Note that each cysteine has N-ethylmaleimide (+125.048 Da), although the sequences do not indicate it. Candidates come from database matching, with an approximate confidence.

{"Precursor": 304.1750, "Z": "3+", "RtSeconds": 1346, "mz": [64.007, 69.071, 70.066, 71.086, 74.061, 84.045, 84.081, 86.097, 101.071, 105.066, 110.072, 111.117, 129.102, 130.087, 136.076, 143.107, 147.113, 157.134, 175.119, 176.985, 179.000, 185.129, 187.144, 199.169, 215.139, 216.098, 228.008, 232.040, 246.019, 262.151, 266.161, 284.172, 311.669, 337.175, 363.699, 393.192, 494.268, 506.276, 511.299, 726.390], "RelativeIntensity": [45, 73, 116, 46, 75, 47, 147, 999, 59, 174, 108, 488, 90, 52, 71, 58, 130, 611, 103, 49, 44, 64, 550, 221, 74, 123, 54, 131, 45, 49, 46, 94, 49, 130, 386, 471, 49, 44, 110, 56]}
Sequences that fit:
#1 AISQNLHK - confident, 99%
PTMs: none; Elemental formula: C39H67N13O12; Calculated monoisotopic mass: 909.5032 Da; Matched intensity: 52%; Bond coverage: 4 of 7; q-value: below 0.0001; Source protein: Not1, isoform H (Not1, A0A0B4LEZ3); Protein positions: 1581-1588; Taxon: Drosophila melanogaster
Identified fragments: {"74.061": "y1^2", "84.045": "imm. Q-NH3", "84.081": "imm. K-NH3", "86.097": "imm. L/I", "101.071": "imm. Q", "110.072": "imm. H", "129.102": "y1-H2O", "130.087": "y1-NH3", "147.113": "y1", "157.134": "a2", "185.129": "b2", "216.098": "int. SQ", "266.161": "y2-H2O", "284.172": "y2", "311.669": "y5-NH3^2", "363.699": "y6^2", "494.268": "y4-NH3", "511.299": "y4", "726.390": "y6"}

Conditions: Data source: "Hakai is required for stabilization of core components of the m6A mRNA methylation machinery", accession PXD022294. Species: Drosophila melanogaster. Conditions of this sample: strain: S2R+; material: cells; genotype: control knockdown (lacZ dsRNA). Cleavage enzyme: trypsin. Spectra were recorded on Q Exactive Plus using HCD fragmentation.